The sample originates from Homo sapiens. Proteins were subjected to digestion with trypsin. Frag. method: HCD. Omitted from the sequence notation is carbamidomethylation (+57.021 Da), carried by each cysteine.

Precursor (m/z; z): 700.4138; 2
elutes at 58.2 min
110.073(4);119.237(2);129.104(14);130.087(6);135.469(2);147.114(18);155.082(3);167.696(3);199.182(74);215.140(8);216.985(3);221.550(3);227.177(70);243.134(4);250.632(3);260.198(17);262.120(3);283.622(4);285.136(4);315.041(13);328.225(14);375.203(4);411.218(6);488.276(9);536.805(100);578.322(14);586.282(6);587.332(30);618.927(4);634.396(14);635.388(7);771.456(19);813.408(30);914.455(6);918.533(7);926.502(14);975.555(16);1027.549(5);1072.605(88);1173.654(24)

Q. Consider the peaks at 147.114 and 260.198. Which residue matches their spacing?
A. The distance between the peaks is 113.084, which fits the residue mass of leucine or isoleucine (L/I), 113.084.

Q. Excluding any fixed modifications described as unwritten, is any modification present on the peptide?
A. No modification to report.

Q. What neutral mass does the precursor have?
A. 1398.813 Da, from (m/z − 1.00728) × 2.

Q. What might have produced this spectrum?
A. LLTPGFHFNILK 0.99

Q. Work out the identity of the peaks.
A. 110.073 imm H, 129.104 y1-H2O, 130.087 y1-NH3, 147.114 y1, 155.082 int(PG), 199.182 a2, 215.140 int(LT), 227.177 b2, 260.198 y2, 262.120 int(FN), 285.136 int(FH), 328.225 b3, 375.203 int(FNI), 488.276 y8++, 536.805 y9++, 578.322 y10-H2O++, 586.282 int(PGFHF), 587.332 y10++, 634.396 y5, 771.456 y6, 918.533 y7, 975.555 y8, 1027.549 b9, 1072.605 y9, 1173.654 y10

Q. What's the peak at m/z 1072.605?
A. That's y9 at m/z 1072.605, in other words the last 9 residues (PGFHFNILK), charge 1+.